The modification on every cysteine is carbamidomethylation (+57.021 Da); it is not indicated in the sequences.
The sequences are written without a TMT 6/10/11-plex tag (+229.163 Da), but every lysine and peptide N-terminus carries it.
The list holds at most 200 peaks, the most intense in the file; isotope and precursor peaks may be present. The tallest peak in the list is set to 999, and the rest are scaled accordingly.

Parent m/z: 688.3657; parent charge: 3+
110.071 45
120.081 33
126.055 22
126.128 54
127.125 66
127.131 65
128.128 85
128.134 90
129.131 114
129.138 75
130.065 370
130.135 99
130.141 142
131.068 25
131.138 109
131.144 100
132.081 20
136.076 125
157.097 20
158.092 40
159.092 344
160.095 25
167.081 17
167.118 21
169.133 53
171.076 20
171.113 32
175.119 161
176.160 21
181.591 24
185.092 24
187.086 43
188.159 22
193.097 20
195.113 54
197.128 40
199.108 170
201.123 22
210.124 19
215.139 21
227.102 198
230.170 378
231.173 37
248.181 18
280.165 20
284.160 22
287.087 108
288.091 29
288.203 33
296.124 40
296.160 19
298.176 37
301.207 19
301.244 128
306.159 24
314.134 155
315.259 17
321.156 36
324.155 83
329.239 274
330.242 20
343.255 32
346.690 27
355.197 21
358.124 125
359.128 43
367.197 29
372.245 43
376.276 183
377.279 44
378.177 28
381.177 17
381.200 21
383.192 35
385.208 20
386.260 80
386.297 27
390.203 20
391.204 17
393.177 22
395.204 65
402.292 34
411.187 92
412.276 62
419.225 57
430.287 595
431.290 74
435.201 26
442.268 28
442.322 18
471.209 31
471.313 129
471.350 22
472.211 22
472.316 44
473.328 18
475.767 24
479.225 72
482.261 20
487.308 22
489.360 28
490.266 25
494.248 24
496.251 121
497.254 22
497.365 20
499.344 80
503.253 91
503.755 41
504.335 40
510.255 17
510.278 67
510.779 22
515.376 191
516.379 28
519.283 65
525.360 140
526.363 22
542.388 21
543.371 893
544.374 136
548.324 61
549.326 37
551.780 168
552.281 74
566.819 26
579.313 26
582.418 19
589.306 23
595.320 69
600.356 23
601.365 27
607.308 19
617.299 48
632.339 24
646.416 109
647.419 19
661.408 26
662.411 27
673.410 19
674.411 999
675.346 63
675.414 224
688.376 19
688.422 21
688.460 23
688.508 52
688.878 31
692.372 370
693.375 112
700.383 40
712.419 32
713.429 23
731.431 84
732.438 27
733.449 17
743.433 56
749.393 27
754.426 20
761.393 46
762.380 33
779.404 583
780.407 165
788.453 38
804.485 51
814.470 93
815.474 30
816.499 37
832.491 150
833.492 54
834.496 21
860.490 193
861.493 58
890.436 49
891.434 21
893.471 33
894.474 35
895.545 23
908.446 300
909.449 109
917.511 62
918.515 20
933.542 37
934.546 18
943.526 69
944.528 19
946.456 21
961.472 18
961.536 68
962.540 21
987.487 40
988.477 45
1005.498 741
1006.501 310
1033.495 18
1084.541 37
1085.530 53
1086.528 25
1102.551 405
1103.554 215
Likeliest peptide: VTIMWTPPESPVTGYR (confident, 99%)
Modified residues: only the fixed ones | Chemical formula: C92[13C]4H148N21[15N]O26S | Calculated monoisotopic mass: 2062.0760 Da | Precursor error: -0.4 ppm | Share of listed intensity explained: 77% | Bond coverage: 14 of 15 | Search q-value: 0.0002 | Measured neutral mass: 2062.075 Da
Identified fragments: 126.13 tag reporter; 127.13 tag reporter; 127.13 tag reporter; 128.13 tag reporter; 128.13 tag reporter; 129.13 tag reporter; 129.14 tag reporter; 130.14 tag reporter; 130.14 tag reporter; 131.14 tag reporter; 131.14 tag reporter; 136.08 Y immonium; 157.10 internal-SP-CO; 158.09 y1-NH3; 159.09 W immonium; 160.10 W immonium iso1; 167.08 internal-SP-H2O; 167.12 internal-PP-CO; 169.13 internal-PV-CO; 171.11 internal-TP-CO; 175.12 y1; 185.09 internal-SP; 195.11 internal-PP; 197.13 internal-PV; 199.11 internal-TP; 201.12 internal-VT; 215.14 internal-TI; 227.10 internal-PE; 230.17 tag ion; 231.17 tag ion iso1; 280.17 internal-PVT-H2O; 284.16 internal-SPV; 296.12 internal-PES-H2O; 296.16 internal-TPP; 298.18 internal-PVT; 301.24 a1; 314.13 internal-PES; 321.16 y2-NH3; 324.16 internal-PPE; 329.24 b1; 330.24 b1 iso1; 346.69 y6²⁺; 355.20 internal-PVTG; 378.18 y3-NH3; 381.20 y7-H2O²⁺; 385.21 internal-SPVT; 390.20 y7²⁺; 395.20 y3; 402.29 a2; 411.19 internal-PPES; 412.28 b2-H2O; 430.29 b2; 431.29 b2 iso1; 479.23 y4-NH3; 494.25 y9-H2O²⁺; 496.25 y4; 497.25 y4 iso1; 503.25 y9²⁺; 503.76 y9²⁺ iso1; 510.26 internal-PESPV; 515.38 a3; 516.38 a3 iso1; 525.36 b3-H2O; 526.36 b3-H2O iso1; 543.37 b3; 544.37 b3 iso1; 551.78 y10²⁺; 552.28 y10²⁺ iso1; 595.32 y5; 607.31 internal-PPESPV; 646.42 a4; 647.42 a4 iso1; 674.41 b4; 675.35 y6-NH3; 675.41 b4 iso1; 692.37 y6; 693.38 y6 iso1; 761.39 y7-H2O; 762.38 y7-NH3; 779.40 y7; 780.41 y7 iso1; 832.49 a5; 833.49 a5 iso1; 834.50 a5 iso2; 860.49 b5; 861.49 b5 iso1; 890.44 y8-H2O; 891.43 y8-H2O iso1; 908.45 y8; 909.45 y8 iso1; 933.54 a6; 934.55 a6 iso1; 943.53 b6-H2O; 944.53 b6-H2O iso1; 961.54 b6; 962.54 b6 iso1; 987.49 y9-H2O; 988.48 y9-NH3; 1005.50 y9; 1006.50 y9 iso1; 1084.54 y10-H2O; 1085.53 y10-NH3; 1086.53 y10-NH3 iso1; 1102.55 y10; 1103.55 y10 iso1

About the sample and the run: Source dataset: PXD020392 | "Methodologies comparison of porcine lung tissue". Organism(s): Sus scrofa domesticus. Experimental condition: material: lung tissue; tmt mix: control and hydrogen sulfide inhalation lung samples; fraction: fraction 4. The digesting enzyme was trypsin. Instrument: Orbitrap Fusion Lumos, HCD.